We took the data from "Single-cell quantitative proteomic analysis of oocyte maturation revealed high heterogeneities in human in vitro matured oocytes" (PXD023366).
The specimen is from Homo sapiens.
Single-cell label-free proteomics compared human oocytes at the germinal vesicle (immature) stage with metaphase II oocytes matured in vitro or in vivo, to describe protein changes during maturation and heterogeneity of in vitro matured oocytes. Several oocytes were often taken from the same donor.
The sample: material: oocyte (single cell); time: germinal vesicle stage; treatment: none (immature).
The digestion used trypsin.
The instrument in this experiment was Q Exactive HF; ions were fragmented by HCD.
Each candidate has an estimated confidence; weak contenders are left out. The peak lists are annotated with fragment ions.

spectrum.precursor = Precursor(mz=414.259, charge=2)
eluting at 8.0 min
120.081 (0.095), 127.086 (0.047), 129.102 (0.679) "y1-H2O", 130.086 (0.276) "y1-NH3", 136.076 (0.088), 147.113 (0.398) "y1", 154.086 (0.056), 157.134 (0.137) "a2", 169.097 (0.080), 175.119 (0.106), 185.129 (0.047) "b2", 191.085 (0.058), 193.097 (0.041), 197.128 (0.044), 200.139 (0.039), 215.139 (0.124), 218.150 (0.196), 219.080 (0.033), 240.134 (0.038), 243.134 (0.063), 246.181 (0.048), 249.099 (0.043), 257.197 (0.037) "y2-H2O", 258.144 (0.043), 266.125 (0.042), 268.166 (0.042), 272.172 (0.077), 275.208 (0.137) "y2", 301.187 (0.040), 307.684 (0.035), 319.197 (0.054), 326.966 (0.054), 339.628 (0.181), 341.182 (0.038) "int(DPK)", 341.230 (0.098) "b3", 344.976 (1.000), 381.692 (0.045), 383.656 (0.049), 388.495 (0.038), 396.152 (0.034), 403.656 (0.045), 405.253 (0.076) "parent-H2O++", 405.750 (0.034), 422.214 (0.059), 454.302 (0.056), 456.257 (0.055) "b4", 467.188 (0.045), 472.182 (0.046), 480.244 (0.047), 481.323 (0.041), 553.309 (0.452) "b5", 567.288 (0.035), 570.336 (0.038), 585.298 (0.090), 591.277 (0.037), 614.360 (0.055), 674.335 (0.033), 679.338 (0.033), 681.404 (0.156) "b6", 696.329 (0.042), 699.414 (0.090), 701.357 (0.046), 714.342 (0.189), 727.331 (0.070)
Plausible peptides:
- ALRDPKK, probability 0.98
Molecular formula: C36H66N12O10 | Matched intensity: 39% | Backbone bonds with an ion: 5 of 6 | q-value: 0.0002 | Species: Homo sapiens | Precursor neutral mass: 826.503 Da | Order taken from the database: A1-L2